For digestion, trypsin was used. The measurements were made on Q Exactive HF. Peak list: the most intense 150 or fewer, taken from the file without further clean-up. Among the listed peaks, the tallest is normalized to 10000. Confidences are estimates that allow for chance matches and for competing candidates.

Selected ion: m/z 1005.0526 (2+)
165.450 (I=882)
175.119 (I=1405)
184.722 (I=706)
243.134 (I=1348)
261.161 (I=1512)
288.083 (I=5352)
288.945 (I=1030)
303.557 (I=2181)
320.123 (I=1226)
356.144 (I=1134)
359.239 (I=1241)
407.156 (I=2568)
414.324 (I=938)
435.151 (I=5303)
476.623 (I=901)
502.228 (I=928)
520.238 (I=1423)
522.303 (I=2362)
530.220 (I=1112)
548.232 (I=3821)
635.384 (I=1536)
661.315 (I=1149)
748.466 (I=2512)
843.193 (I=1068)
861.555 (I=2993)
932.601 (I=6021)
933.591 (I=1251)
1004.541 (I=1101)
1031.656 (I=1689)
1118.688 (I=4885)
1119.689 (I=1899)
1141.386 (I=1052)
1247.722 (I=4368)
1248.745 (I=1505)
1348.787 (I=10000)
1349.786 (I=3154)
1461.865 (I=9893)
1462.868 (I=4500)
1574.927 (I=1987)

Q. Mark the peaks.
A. y1 +R 175.12 | y3 +LA 359.24 | y4 +Y 522.30 | y5 +L 635.38 | y6 +L 748.47 | y7 +I 861.56 | y8 +A 932.60 | y9 +V 1031.66 | y10 +S 1118.69 | y11 +E 1247.72 | y12 +T 1348.79 | y13 +L 1461.87 | y14 +I 1574.93 | b3 +DGD 288.08 | b4 +F 435.15 | b5 +I 548.23 | b6 +L 661.32 | b5-H2O 530.22 | a4 407.16 | a5 520.24 | int. FI 261.16 | int. GDF 320.12 | y10 M+1 1119.69 | y12 M+1 1349.79 | y13 M+1 1462.87

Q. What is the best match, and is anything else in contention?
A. DGDFILTESVAILLYLAR
Reliability: secure, 99%